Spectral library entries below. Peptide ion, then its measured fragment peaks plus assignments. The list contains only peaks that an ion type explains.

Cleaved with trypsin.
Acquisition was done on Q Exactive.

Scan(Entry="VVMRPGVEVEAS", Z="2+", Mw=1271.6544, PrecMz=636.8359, m_z=[868.47, 171.15, 1068.59, 840.48, 177.09, 967.54, 486.29, 199.14, 1096.58, 159.08, 939.55, 739.43, 383.20, 711.44, 1074.53, 434.74, 286.14, 640.36], intensity=[100, 46, 26, 22, 21, 21, 20, 20, 19, 16, 14, 14, 12, 12, 8, 7, 6, 5], ann=["b8", "a2", "a10", "a8", "y2", "b9", "b4", "b2", "b10", "y2-H2O", "a9", "b7", "int PGVE", "a7", "y10", "b8^2+", "int GVE", "b6"])
Probability correct: 0.99

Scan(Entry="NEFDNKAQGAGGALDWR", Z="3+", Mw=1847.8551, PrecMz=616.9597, m_z=[361.20, 216.10, 120.08, 774.39, 902.45, 244.09, 226.08, 175.12, 1101.54, 201.12, 1030.51, 476.22, 344.17, 717.37, 845.43, 1013.48, 589.31, 159.09, 129.07, 263.10, 242.15, 200.10, 660.34, 229.12, 186.09, 158.09], intensity=[100, 26, 25, 23, 19, 19, 15, 15, 11, 9, 8, 7, 7, 7, 6, 6, 6, 6, 5, 5, 5, 5, 4, 4, 4, 3], ann=["y2", "a2", "F immonium", "y7", "y9", "b2", "b2-H2O", "y1", "y11", "int LD-CO", "y10", "y3", "y2-NH3", "y6", "y8", "y10-NH3", "y4", "W immonium", "int GA", "int FD", "int GAL", "int AQ", "y5", "int LD", "int QG", "y1-NH3"])
Probability correct: 0.99